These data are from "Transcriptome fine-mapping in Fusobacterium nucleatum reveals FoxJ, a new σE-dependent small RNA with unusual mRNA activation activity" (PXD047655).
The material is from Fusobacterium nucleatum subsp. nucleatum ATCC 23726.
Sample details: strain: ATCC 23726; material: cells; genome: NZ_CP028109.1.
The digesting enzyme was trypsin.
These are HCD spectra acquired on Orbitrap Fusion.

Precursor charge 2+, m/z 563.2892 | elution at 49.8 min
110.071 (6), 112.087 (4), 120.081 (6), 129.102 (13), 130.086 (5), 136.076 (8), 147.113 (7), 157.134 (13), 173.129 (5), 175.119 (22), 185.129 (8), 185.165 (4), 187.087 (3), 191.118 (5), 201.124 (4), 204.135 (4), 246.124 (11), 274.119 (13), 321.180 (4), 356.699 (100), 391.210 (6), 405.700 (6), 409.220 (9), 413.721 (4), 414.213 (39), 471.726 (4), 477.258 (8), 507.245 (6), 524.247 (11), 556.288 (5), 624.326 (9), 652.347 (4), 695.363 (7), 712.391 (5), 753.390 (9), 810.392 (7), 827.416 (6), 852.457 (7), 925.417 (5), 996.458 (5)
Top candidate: SWVTKN(deam)AYR, probability 99%
PTMs: deamidation on N6; Formula: C51H76N14O15; Calculated mass: 1124.5615 Da; Cleavages seen: 6 of 8; Species: Fusobacterium nucleatum; Stretches of unproven order: S1-W2, A7-Y8
Explained peaks: {"y1": 175.119, "y3": 409.220, "y4": 524.247, "y5": 652.347, "y6": 753.390, "y7": 852.457, "b2": 274.119, "y3-18": 391.210, "a2": 246.124, "Imm-R-17": 112.087, "Imm-Y": 136.076}